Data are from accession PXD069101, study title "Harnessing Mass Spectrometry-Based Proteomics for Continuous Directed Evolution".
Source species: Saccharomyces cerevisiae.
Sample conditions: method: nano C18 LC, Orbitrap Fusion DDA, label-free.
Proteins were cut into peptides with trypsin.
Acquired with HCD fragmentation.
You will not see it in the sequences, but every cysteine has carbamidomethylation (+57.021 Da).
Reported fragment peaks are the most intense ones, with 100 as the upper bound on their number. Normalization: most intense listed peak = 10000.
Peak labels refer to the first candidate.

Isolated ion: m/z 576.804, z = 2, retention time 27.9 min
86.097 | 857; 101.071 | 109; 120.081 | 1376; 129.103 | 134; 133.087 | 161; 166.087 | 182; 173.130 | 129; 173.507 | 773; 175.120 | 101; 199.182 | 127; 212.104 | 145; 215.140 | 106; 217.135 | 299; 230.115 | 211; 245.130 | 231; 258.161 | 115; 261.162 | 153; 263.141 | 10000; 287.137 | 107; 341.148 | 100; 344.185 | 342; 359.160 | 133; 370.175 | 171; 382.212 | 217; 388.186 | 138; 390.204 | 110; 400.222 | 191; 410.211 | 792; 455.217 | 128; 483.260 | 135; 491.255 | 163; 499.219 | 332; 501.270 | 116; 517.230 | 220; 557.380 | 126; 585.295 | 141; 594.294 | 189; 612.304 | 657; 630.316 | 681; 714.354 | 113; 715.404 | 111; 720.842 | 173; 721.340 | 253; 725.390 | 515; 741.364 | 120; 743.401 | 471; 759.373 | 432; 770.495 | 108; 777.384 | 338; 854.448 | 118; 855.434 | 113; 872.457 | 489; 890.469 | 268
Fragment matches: 166.09 is y1 | 263.14 is y2 | 410.21 is y3 | 400.22 is b4 | 501.27 is b5 | 630.32 is b6 | 743.40 is b7 | 890.47 is b8 | 245.13 is y2-H2O | 382.21 is b4-H2O | 483.26 is b5-H2O | 612.30 is b6-H2O | 725.39 is b7-H2O | 872.46 is b8-H2O | 715.40 is a7 | 212.10 is TQ-H2O internal | 230.12 is TQ internal | 261.16 is IF internal | 287.14 is GTQ internal | 341.15 is QTE-H2O internal | 344.19 is TEI internal | 359.16 is QTE internal | 388.19 is GTQT internal | 390.20 is EIF internal | 491.26 is TEIF internal | 86.10 is immonium L/I | 101.07 is immonium Q | 120.08 is immonium F
Candidate sequences: {"IGTQTEIFPF": "99%"}
Theoretical neutral mass: 1151.5863 Da; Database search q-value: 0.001; Observed mass: 1151.593 Da